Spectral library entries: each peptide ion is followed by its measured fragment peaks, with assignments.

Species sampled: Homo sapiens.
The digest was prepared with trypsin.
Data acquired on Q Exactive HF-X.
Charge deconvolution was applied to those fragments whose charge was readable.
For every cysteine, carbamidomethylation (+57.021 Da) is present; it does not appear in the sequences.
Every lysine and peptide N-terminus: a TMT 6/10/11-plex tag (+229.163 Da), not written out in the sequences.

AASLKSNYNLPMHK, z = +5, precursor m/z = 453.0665
110.072 17 immonium H
119.049 4
120.081 4
136.076 41 immonium Y
153.103 8
155.119 2
157.061 3
157.126 5
175.119 4
186.153 2
200.140 9
201.106 7
202.083 5 internal SN
227.103 3
229.651 7
230.171 100 intact tag
233.093 3
250.119 3 internal NY-CO
261.088 3
273.213 4 a1
278.115 12 internal NY
301.208 14 b1
313.245 7
320.125 4
330.271 10
344.250 6 a2
372.245 26 b2
376.277 51 y1
386.261 7
417.142 4
427.288 4
431.283 9 a3
441.267 23 b3-H2O
459.278 66 b3
505.320 4
513.336 92 y2
526.357 4
529.320 6
544.368 2 a4
559.342 3 internal KSN
572.362 4 b4
589.389 3
644.377 31 y3
654.362 10
741.430 81 y4
819.422 3
854.514 14 y5
864.499 4
901.626 14 a5
929.621 67 b5
934.505 2
951.531 4 y6-NH3
968.558 6 y6
988.658 9 a6
998.643 15 b6-H2O
1016.654 22 b6
1033.679 3
1102.702 12 a7
1112.684 3 b7-H2O
1130.696 36 b7
1265.765 3 a8
1293.761 4 b8
1357.894 10
1390.776 4 b9-NH3
ID confidence: almost certain

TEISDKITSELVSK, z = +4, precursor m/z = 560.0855
102.055 8 immonium E
110.072 13
120.081 17
136.076 4
171.077 5 internal TS-H2O
173.150 4
175.119 4
176.160 3
185.165 4
189.087 3 internal TS
215.140 3 internal IT
217.082 4 internal SE
230.171 61 intact tag
248.182 4
313.245 4
330.271 5
331.219 5 b1
348.735 3
376.277 36 y1
386.261 2
432.267 5 a2
456.339 3
460.262 17 b2
462.306 2
463.309 100 y2
473.293 4 internal DK
532.334 4
562.378 33 y3
573.345 9 b3
577.357 4
658.362 2
660.376 3 b4
660.417 3
661.364 3
675.462 5 y4
703.422 6
775.406 15 b5
815.540 4
946.692 3
1114.653 6 b6-H2O
1115.796 5
1132.665 67 b6
1217.753 13 a7
1245.749 28 b7
1284.703 5
1302.767 4
1328.785 7 b8-H2O
1346.797 20 b8
1407.744 3
1415.819 19 b9-H2O
1433.832 16 b9
1490.775 7
1516.864 4
1534.878 34 a10
1544.862 10 b10-H2O
1562.872 57 b10
1565.955 7
1622.816 5
1647.961 5 y11-NH3
1665.022 4
1675.956 8 b11
2135.364 6
2208.419 5
2237.420 3
ID confidence: almost certain

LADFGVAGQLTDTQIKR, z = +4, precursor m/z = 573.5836
101.071 12 immonium Q
110.072 6
120.081 26 immonium F
136.076 22
146.093 2
169.061 4
175.120 14 y1
186.088 13 internal GQ
197.129 4
230.171 24 intact tag
248.181 2
257.125 8 internal AGQ
315.260 5 a1
343.255 9 b1
376.277 5
414.293 7 b2
432.237 3
515.352 4 y2-NH3
529.320 53 b3
628.436 3 y3-NH3
648.394 4 a4
676.389 12 b4
705.415 4 a5
717.444 3
720.454 2
733.411 100 b5
773.522 3 y4
804.485 9 a6
830.543 2
832.479 18 b6
874.570 44 y5
929.621 8
989.597 14 y6
1017.639 4
1042.706 5
1045.631 19
1046.606 3
1053.600 4
1090.645 39 y7
1125.743 2
1143.756 5
1146.651 10
1158.717 13
1166.683 4
1203.730 37 y8
1229.755 14
1232.688 9
1281.710 4
1302.721 3 b11
1305.732 3
1313.777 4 y9-H2O
1314.764 10 y9-NH3
1331.788 7 y9
1353.775 9
1371.785 5 y10-NH3
1371.867 15
1388.811 42 y10
1394.793 3
1442.828 4 y11-NH3
1457.912 2
1459.848 30 y11
1485.909 15
1556.949 3
1598.846 3
ID confidence: almost certain